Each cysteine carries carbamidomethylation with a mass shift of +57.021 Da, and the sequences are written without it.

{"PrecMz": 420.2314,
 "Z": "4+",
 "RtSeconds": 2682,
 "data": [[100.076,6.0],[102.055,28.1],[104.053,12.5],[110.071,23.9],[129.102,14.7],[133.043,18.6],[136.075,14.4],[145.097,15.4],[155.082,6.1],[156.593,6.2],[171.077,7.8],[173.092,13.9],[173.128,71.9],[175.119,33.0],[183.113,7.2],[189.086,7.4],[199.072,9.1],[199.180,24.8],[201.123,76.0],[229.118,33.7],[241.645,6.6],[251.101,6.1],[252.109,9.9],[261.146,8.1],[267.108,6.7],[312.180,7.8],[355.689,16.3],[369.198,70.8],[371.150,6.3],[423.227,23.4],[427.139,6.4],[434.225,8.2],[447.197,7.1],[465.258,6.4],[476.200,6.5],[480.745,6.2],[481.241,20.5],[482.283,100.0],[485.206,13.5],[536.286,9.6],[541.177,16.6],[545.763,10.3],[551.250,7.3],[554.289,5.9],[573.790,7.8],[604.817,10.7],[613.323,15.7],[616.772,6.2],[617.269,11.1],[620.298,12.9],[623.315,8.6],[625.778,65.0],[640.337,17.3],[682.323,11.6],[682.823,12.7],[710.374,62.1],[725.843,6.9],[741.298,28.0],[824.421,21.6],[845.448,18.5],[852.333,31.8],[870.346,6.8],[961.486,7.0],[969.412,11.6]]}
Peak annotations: 175.12 -> y1 +R, 620.30 -> y5, 845.45 -> y7 +PK, 423.23 -> y7(2+), 554.29 -> y9(2+) +YV, 604.82 -> y10(2+) +T, 640.34 -> y11(2+) +A, 199.18 -> a2, 136.08 -> Y immonium
Ranked matches:
1. LIATATYVPKN[Deamidated]DKSR - likely, 75%
Neutral mass: 1676.896 Da

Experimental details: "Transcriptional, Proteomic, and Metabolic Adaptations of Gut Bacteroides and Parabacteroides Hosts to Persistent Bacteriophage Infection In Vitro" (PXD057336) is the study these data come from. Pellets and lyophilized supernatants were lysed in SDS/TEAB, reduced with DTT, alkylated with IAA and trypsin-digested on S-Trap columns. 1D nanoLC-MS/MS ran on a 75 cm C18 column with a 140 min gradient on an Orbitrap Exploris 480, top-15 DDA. The proteins were cleaved with trypsin. Peptides were fragmented with HCD and the spectra were recorded on Orbitrap Exploris 480.